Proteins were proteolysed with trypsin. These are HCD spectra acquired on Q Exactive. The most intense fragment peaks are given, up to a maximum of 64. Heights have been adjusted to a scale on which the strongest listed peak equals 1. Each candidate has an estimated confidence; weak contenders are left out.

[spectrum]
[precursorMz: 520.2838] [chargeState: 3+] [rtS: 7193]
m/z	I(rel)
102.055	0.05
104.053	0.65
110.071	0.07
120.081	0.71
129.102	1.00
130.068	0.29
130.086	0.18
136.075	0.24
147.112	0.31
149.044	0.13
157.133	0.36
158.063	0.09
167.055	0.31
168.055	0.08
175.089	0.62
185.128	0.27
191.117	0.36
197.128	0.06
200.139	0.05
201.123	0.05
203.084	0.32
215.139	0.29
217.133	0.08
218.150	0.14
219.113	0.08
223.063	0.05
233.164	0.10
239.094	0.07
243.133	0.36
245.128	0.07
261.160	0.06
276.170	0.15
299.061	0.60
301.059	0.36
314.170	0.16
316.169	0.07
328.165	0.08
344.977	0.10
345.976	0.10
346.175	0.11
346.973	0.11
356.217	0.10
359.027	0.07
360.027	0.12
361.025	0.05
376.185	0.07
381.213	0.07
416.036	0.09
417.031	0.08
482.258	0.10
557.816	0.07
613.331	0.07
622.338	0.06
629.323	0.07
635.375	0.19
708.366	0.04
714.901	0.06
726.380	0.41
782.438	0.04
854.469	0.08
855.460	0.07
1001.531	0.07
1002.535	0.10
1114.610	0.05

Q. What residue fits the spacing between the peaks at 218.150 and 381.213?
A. The step is 163.063; tyrosine (Y) has residue mass 163.063 and matches it.

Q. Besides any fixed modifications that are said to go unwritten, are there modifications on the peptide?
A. No, none.

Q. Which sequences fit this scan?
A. MALELFKPFTYAK (confidence 0.99)

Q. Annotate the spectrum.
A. 147.112 y1, 218.150 y2, 381.213 y3, 482.258 y4, 629.323 y5, 726.380 y6, 854.469 y7, 1001.531 y8, 1114.610 y9, 557.816 y9++, 622.338 y10++, 203.084 b2, 316.169 b3, 129.102 y1-H2O, 130.086 y1-NH3, 200.139 y2-H2O, 201.123 y2-NH3, 708.366 y6-H2O, 613.331 y10-H2O++, 175.089 a2, 314.170 int(ALE), 328.165 int(PFT-H2O), 346.175 int(PFT), 356.217 int(LEL), 102.055 immonium E, 104.053 immonium M, 120.081 immonium F, 136.075 immonium Y

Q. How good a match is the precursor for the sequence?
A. The error is +2.0 ppm, given a calculated m/z of 520.2828.